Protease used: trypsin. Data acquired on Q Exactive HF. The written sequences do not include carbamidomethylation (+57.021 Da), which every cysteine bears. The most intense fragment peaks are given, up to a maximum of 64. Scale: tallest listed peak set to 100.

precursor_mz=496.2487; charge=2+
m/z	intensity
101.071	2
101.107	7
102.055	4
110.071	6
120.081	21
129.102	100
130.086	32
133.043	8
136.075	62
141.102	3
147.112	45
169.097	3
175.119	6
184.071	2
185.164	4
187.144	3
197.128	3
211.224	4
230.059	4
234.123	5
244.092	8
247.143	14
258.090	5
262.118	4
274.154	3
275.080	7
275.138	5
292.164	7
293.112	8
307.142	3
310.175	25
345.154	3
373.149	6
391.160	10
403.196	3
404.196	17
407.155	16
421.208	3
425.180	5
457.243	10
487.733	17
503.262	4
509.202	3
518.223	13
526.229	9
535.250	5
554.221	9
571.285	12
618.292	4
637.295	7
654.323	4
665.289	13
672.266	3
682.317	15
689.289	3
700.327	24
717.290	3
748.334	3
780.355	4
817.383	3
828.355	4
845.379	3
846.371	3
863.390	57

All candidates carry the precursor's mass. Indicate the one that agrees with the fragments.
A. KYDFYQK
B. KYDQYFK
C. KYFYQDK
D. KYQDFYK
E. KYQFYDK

Choice D, KYQDFYK. b and y ion matches: 5 for A, 7 for B, 5 for C, 9 for D and 5 for E.

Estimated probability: 98%
Marked peaks: y1 147.112; y2 310.175; y3 457.243; y5 700.327; y6 863.390; b2 292.164; b4 535.250; b5 682.317; b6 845.379; y1-H2O 129.102; y1-NH3 130.086; y6-NH3 846.371; b2-H2O 274.154; b2-NH3 275.138; b3-NH3 403.196; b4-NH3 518.223; b5-NH3 665.289; b6-NH3 828.355; a1 101.107; a5 654.323; a6 817.383; p-NH3 2+ 487.733; QD internal 244.092; QDF internal 391.160; YQD internal 407.155; YQDF internal 554.221; Imm-Q 101.071; Imm-F 120.081; Imm-Y 136.075